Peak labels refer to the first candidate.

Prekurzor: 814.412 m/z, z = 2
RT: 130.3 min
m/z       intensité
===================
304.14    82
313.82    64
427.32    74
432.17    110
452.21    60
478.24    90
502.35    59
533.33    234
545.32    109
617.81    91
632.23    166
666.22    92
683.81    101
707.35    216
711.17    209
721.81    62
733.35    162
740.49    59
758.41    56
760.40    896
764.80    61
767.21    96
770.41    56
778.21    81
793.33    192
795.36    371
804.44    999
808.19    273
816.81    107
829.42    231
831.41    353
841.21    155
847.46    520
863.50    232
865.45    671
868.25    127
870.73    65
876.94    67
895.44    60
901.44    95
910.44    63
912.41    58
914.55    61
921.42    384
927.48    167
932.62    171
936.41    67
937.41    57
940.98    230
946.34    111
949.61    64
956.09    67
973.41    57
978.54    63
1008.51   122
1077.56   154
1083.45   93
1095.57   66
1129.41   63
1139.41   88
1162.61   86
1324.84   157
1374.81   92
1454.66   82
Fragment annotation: 921.42 (y8), 533.33 (y4), 707.35 (b6), 632.23 (y5), 733.35 (y6), 1077.56 (b10-H2O), 1008.51 (y9), 432.17 (y3), 683.81 (y12++), 617.81 (y11-H2O++), 1139.41 (y10), 304.14 (y2), 1095.57 (b10), 978.54 (b9-H2O), 895.44 (b8), 452.21 (y8-H2O++)
Peptide: FDIIMSGMTVTQER
Estimated confidence: confident
Other candidates: nothing close
Mods: none
Formula: C69H114N18O23S2
Share of listed intensity explained: 21%
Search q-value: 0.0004
Protein match: ABC-type transporter, periplasmic subunit family 3 (dsmv_3071, S7TJE7)
Protein positions: 103-116
Protein's organism: Desulfococcus multivorans
Order not fixed by the main ion series: F1-D2, G7-M8, E13-R14

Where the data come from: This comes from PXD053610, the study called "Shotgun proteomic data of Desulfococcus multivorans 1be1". The material is from Desulfococcus multivorans DSM 2059. Experimental condition: strain: 1be1 (DSM 2059); material: cells; extract: whole-cell lysate, tryptic digest (soluble proteins, shotgun). The digestion used trypsin. Data were collected on Bruker Daltonics amaZon series. Expect fragment mass errors of up to 0.5 m/z.